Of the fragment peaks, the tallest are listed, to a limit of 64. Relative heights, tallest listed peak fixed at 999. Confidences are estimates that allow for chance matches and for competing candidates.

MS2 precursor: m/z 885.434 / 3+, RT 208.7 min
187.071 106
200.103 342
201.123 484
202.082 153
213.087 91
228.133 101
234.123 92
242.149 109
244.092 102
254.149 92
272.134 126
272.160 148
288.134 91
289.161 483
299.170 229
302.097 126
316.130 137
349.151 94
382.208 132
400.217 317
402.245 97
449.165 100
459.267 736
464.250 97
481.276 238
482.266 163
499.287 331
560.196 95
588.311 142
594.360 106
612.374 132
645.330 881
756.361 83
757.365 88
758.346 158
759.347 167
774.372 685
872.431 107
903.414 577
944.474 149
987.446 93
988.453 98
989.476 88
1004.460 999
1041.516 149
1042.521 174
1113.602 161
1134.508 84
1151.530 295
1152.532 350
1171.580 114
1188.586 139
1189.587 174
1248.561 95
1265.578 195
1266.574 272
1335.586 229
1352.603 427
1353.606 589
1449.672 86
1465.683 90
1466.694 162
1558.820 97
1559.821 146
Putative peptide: SIAQVLKDEGFISDFTEEGEGINR - very high
Modified residues: none
Formula: C115H180N30O42
Monoisotopic mass: 2653.2871 Da
Share of listed intensity explained: 66%
Bonds covered: 14 of 23
Stretches of unproven order: S1-I2, K7-D14, N23-R24
Identified fragments:
187.071 106 internal EG
200.103 342 internal AQ
201.123 484 b2
202.082 153 none
213.087 91 none
228.133 101 internal QV
234.123 92 none
242.149 109 none
244.092 102 internal GEG
254.149 92 b3-H2O
272.134 126 y2-NH3
272.160 148 b3
288.134 91 none
289.161 483 y2
299.170 229 internal AQV
302.097 126 internal DEG
316.130 137 none
349.151 94 none
382.208 132 b4-H2O
400.217 317 b4
402.245 97 y3
449.165 100 internal DEGF
459.267 736 y4
464.250 97 none
481.276 238 b5-H2O
482.266 163 b5-NH3
499.287 331 b5
560.196 95 none
588.311 142 y5
594.360 106 b6-H2O
612.374 132 b6
645.330 881 y6
756.361 83 y7-H2O
757.365 88 none
758.346 158 none
759.347 167 none
774.372 685 y7
872.431 107 none
903.414 577 y8
944.474 149 none
987.446 93 y9-NH3
988.453 98 y9-NH3 iso1
989.476 88 none
1004.460 999 y9
1041.516 149 none
1042.521 174 none
1113.602 161 none
1134.508 84 y10-NH3
1151.530 295 y10
1152.532 350 y10 iso1
1171.580 114 none
1188.586 139 none
1189.587 174 none
1248.561 95 y11-H2O
1265.578 195 none
1266.574 272 none
1335.586 229 y12-H2O
1352.603 427 none
1353.606 589 none
1449.672 86 none
1465.683 90 none
1466.694 162 none
1558.820 97 none
1559.821 146 none

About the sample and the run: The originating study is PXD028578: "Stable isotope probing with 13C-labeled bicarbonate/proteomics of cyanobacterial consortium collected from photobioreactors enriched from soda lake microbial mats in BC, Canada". Cell pellets lysed in SDT buffer with bead beating and heating; FASP tryptic digestion; nanoLC on 50 cm PepMap C18 column, 260 min gradient, Q Exactive Plus Orbitrap; 13C/12C of peptides by Calis-p. The sample: organism: cyanobacterial consortium (Candidatus Phormidium alkaliphilum with heterotrophic bacteria); material: cell pellet; treatment: 13C-bicarbonate (2% 13C); setting: stirred photobioreactor, 16:8 h light:dark. enzyme=trypsin. Fragmentation type: HCD.